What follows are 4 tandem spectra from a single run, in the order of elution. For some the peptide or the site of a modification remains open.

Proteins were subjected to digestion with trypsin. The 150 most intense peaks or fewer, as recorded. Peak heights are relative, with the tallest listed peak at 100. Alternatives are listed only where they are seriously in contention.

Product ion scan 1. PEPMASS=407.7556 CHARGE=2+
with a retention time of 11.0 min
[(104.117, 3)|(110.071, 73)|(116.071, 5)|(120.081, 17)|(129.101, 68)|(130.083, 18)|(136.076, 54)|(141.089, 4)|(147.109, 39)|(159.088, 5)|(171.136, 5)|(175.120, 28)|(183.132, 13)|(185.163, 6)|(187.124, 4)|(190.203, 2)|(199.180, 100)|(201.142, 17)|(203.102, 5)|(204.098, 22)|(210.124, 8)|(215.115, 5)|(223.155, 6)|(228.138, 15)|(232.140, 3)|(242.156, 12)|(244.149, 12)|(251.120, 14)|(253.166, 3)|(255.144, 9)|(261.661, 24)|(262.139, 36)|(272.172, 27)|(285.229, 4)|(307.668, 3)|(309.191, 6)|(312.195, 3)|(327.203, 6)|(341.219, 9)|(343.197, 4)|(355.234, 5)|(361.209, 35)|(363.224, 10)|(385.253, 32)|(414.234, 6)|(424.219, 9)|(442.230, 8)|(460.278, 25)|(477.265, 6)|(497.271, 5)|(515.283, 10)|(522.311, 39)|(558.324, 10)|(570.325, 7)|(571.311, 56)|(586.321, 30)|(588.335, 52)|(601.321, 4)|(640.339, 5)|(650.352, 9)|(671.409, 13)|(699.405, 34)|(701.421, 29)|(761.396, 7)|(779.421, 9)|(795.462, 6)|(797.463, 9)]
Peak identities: y2 +DK 262.139; y3 +V 361.209; y4 +V 460.278; y5 +Q 588.335; y6 +I 701.421; b3 +LIQ 355.234; y3-H2O 343.197; y5-H2O 570.325; y5-NH3 571.311; a2 199.180; internal-QVV 327.203; internal-IQV 341.219; internal-QVVD 442.230
Candidate: LIQVVDK (90%)
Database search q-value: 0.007 | Measured neutral mass: 813.497 Da | Residues whose order the peaks leave open: D6-K7

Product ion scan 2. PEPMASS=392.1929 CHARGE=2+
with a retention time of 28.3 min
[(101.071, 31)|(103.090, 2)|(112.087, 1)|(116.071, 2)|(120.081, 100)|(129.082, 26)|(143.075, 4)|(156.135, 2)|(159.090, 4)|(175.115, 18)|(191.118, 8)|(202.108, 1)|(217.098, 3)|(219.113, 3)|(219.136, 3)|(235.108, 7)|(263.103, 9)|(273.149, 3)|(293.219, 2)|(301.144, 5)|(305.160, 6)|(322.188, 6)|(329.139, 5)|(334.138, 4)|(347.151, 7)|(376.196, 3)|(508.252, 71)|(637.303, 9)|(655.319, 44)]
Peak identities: y1 +R 175.115; y2 +F 322.188; y4 +DA 508.252; y5 +F 655.319; y2-NH3 305.160; y3-NH3 376.196; y5-H2O 637.303; a2 101.071; internal-AF-CO 191.118; internal-AF 219.113; internal-FD-CO 235.108; internal-FD 263.103; internal-AFD 334.138; imm. R-NH3 112.087; imm. F 120.081
Candidate: GAFDAFR (70%); else something else (30%)
Measured neutral mass: 782.371 Da

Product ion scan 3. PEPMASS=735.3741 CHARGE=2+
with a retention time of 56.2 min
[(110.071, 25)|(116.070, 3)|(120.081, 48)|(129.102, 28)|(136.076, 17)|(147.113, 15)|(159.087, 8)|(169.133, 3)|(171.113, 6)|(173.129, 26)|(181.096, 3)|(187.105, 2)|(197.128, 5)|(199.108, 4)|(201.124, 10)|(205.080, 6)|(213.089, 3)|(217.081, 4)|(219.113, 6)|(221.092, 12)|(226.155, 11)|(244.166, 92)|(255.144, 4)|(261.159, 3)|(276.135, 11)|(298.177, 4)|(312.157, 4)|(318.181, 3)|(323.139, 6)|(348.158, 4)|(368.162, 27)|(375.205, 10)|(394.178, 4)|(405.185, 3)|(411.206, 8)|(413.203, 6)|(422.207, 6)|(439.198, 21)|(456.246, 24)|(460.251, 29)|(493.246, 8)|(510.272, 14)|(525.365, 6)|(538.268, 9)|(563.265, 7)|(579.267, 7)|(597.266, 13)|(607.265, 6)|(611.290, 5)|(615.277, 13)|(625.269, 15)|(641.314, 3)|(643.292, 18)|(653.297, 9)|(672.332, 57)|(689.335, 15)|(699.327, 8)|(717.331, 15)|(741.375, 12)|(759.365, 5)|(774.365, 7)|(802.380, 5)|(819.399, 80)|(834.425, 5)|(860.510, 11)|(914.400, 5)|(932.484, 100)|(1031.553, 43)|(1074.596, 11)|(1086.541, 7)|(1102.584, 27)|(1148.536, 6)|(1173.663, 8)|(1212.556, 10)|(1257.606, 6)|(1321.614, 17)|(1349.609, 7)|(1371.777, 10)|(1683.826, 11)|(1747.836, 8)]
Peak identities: y4 460.251; y6 +PD 672.332; y7 +F 819.399; y8 +I 932.484; y9 +V 1031.553; y10 +A 1102.584; b2 +YG 221.092; b3 +F 368.162; b4 +A 439.198; b5 +V 538.268; y2-NH3 255.144; y7-NH3 802.380; a4 411.206; a5 510.272; internal-AV 171.113; internal-PD 213.089; internal-DT 217.081; internal-FA 219.113; internal-IF 261.159; internal-GFA 276.135; internal-FAV 318.181; internal-GFAV 375.205; imm. F 120.081; imm. Y 136.076
Candidate: YGFAVIFPDTSPR (98%)
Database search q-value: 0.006 | Measured neutral mass: 1468.734 Da | Residues whose order the peaks leave open: Y1-G2, P8-D9, T10-R13

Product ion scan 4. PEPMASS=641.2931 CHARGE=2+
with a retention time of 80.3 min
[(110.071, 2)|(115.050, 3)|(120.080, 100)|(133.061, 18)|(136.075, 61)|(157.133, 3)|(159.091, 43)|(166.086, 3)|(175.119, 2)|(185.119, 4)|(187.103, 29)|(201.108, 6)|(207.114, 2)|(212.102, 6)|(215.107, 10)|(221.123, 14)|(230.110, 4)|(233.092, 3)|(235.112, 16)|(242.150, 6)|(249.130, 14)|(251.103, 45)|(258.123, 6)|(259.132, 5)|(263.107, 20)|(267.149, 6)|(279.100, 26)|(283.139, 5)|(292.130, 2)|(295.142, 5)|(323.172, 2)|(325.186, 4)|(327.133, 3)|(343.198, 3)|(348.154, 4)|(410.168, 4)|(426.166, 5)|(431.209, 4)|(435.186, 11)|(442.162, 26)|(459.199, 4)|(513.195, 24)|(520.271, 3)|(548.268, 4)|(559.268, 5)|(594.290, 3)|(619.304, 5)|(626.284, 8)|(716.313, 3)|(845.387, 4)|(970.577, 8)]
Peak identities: no ion series assigned
Candidate: no peptide assigned
Measured neutral mass: 1280.572 Da